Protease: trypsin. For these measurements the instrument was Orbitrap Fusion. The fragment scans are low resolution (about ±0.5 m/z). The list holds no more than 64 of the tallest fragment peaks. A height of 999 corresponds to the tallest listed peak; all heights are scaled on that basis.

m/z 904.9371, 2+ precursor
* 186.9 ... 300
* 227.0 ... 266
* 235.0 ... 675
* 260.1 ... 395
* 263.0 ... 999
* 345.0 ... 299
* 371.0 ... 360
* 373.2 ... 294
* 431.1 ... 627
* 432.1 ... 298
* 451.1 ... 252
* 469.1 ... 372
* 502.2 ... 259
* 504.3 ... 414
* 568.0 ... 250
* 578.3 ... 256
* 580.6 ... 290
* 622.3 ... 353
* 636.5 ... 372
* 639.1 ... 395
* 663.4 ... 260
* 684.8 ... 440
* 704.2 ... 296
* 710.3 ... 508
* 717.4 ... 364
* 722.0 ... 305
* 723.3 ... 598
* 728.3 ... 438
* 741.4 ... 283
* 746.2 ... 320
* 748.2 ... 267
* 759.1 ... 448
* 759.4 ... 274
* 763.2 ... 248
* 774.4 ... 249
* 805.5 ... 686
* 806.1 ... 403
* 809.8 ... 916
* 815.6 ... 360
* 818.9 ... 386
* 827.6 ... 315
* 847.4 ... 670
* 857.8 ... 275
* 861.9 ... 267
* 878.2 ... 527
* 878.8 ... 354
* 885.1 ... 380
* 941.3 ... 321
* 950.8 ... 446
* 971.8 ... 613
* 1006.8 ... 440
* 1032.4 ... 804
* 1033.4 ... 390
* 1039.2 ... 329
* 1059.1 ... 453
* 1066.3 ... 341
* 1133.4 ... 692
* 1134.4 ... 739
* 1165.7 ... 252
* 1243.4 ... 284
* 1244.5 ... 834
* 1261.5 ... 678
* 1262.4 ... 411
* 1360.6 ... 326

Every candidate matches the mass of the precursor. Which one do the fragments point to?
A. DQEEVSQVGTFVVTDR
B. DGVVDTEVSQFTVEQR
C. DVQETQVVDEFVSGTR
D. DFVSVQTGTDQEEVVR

D, namely DFVSVQTGTDQEEVVR. The number of matched b and y ions is 3 for A, 5 for B, 1 for C and 10 for D.

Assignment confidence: 99%
Peaks accounted for: b2 263.0, y9 1032.4, y10 1133.4, y11 1261.5, a2 235.0, y15++ 847.4, b4-H2O 431.1, y11 13C 1262.4, y9 13C 1033.4, y12 1360.6, b3-NH3 345.0, y3 373.2, y6-H2O 741.4, y6 or b7-H2O 759.4, y4 502.2, y14++ 774.4